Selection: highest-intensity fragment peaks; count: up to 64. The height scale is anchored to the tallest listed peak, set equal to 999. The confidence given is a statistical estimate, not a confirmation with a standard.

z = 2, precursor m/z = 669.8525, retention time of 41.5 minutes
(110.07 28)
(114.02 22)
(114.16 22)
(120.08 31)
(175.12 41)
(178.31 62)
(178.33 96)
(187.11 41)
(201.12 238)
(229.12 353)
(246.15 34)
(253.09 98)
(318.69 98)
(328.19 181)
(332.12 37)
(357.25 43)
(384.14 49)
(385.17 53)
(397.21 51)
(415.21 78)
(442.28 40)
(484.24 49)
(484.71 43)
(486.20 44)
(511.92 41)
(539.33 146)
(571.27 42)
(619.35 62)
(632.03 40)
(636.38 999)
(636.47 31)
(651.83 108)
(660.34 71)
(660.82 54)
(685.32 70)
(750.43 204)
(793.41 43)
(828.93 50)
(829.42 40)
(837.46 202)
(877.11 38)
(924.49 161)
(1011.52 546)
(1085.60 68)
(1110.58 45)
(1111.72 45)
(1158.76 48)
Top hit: DLVSSSNPPPVAR - high, 99%
Molecular formula: C57H95N17O20
Monoisotopic mass: 1337.6939 Da
Error: -2.6 ppm
Bonds covered: 10 of 12
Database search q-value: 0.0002
Precursor neutral mass: 1337.690 Da
Identified fragments:
y1 175.12
int(VS) 187.11
a2 201.12
b2 229.12
y2 246.15
y6++ 318.69
b3 328.19
b4-H2O 397.21
b4 415.21
y4 442.28
b5-H2O 484.24
y5 539.33
b6-H2O 571.27
y6-NH3 619.35
y6 636.38
b7-H2O 685.32
y7 750.43
y8 837.46
y9 924.49
y10 1011.52
y11 1110.58

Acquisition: The study's record names Yarrowia lipolytica and Rhodotorula toruloides. The sample: strain: IFO0880; material: cells; method: label-free data-dependent acquisition, Orbitrap Fusion Lumos. Proteins were subjected to digestion with trypsin. Ion dissociation was performed by HCD.